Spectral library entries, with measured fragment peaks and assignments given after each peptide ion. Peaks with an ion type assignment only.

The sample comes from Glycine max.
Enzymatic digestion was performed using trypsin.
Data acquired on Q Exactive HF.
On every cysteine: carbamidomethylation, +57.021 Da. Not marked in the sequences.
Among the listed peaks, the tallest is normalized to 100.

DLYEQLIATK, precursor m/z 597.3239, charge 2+
136.076/100 (imm(Y))
201.123/91 (a2)
86.097/58 (imm(L/I))
319.197/20 (y3)
249.160/19 (internal-LY-CO)
129.102/19 (y1-H2O)
229.118/17 (b2)
802.466/14 (y7)
84.081/13 (imm(K-NH3))
147.113/13 (y1)
265.118/12 (internal-YE-CO)
965.530/11 (y8)
248.160/11 (y2)
673.425/10 (y6)
421.171/10 (internal-YEQ)
293.113/10 (internal-YE)
432.281/10 (y4)
130.086/8 (y1-NH3)
545.367/8 (y5)
277.154/7 (internal-LY)
101.071/6 (imm(Q))
371.192/6 (internal-EQL)
84.045/6 (imm(E-H2O))
534.256/5 (internal-LYEQ)
353.182/5 (internal-EQL-H2O)
656.402/4 (y6-NH3)
88.040/4 (a1)
199.180/4 (internal-LI-CO)
102.056/4 (imm(E))
240.098/4 (internal-EQ-H2O)
242.149/3 (internal-QL)
258.108/3 (internal-EQ)
784.450/3 (y7-H2O)
227.175/3 (internal-LI)
392.180/2 (b3)
230.150/2 (y2-H2O)
214.154/2 (internal-QL-CO)
655.411/2 (y6-H2O)
301.188/2 (y3-H2O)
Reliability: 0.99

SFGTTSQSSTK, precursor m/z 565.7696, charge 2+
207.113/100 (a2)
896.429/28 (y9)
120.081/20 (imm(F))
235.107/16 (b2)
637.315/9 (y6)
738.365/8 (y7)
422.223/7 (y4)
878.416/5 (y9-H2O)
147.113/5 (y1)
129.102/5 (y1-H2O)
335.192/5 (y3)
839.413/5 (y8)
84.081/4 (imm(K-NH3))
292.129/4 (b3)
248.160/3 (y2)
216.098/2 (internal-SQ)
439.715/2 (y9-H2O 2+)
550.279/2 (y5)
131.081/2 (internal-GT-CO)
159.077/2 (internal-GT)
130.086/2 (y1-NH3)
533.256/1 (y5-NH3)
513.245/1 (y10-H2O 2+)
101.072/1 (imm(Q))
Reliability: 0.99

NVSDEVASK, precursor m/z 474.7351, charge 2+
186.123/100 (a2)
72.081/66 (imm(V))
129.102/32 (y1-H2O)
88.040/29 (imm(D))
84.081/25 (imm(K-NH3))
147.112/23 (y1)
735.353/21 (y7)
305.180/19 (y3)
234.144/17 (y2)
87.056/16 (a1)
214.118/14 (b2)
130.086/12 (y1-NH3)
332.108/12 (internal-SDE)
84.045/11 (imm(E-H2O))
404.246/5 (y4)
102.055/5 (imm(E))
431.173/5 (internal-VSDE)
533.286/4 (y5)
216.134/3 (y2-H2O)
Reliability: 0.99